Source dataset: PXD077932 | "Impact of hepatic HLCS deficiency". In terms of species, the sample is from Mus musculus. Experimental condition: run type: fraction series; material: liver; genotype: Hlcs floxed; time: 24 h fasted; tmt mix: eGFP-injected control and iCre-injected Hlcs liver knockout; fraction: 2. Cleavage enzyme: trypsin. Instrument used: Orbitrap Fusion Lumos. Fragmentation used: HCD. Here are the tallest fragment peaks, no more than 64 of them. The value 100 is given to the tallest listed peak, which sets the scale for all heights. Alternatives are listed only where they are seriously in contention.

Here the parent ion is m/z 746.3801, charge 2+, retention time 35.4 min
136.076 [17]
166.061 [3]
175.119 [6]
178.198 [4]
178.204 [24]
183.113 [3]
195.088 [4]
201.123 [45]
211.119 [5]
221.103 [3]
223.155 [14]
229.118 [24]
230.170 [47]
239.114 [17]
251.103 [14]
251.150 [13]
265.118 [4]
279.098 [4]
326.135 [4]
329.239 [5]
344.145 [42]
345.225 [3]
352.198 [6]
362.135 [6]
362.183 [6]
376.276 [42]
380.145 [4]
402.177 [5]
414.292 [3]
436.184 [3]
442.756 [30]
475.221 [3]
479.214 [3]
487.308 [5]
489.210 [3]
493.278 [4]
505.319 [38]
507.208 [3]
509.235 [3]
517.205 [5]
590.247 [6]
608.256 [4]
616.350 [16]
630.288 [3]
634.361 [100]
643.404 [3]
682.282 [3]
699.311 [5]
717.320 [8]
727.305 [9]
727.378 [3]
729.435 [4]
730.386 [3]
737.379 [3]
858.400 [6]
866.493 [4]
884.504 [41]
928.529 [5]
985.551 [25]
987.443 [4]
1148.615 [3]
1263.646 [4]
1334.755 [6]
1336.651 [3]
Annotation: 376.276 [y1 +K(tmt)] | 505.319 [y2 +E] | 634.361 [y3 +E] | 884.504 [y5 +HL] | 442.756 [y5++] | 985.551 [y6 +T] | 493.278 [y6++] | 1148.615 [y7 +Y] | 1263.646 [y8 +D] | 229.118 [b2 +DL] | 344.145 [b3 +D] | 507.208 [b4 +Y] | 608.256 [b5 +T] | 858.400 [b7 +HL] | 987.443 [b8 +E] | 487.308 [y2-H2O] | 616.350 [y3-H2O] | 729.435 [y4-H2O] | 866.493 [y5-H2O] | 326.135 [b3-H2O] | 590.247 [b5-H2O] | 727.305 [b6-H2O] | 201.123 [a2] | 479.214 [a4] | 737.379 [prec-H2O++] | 211.119 [internal TH-CO] | 221.103 [internal TH-H2O] | 223.155 [internal HL-CO] | 239.114 [internal TH] | 251.103 [internal DY-CO] | 251.150 [internal HL] | 265.118 [internal YT] | 279.098 [internal DY] | 352.198 [internal THL] | 362.135 [internal DYT-H2O] | 380.145 [internal DYT] | 402.177 [internal YTH] | 509.235 [internal HLEE] | 517.205 [internal DYTH] | 136.076 [Y immonium] | 230.170 [intact tag]
Call: DLDYTHLEEK(tmt) 0.99
Monoisotopic mass: 1490.7456 Da; Error: +0.0 ppm; Intensity explained: 85%; Bonds covered: 7 of 9; Protein: Early endosome antigen 1 (Eea1, Q8BL66); Organism: Mus musculus; Neutral mass: 1490.746 Da; Order taken from the database: D1-L2, H6-L7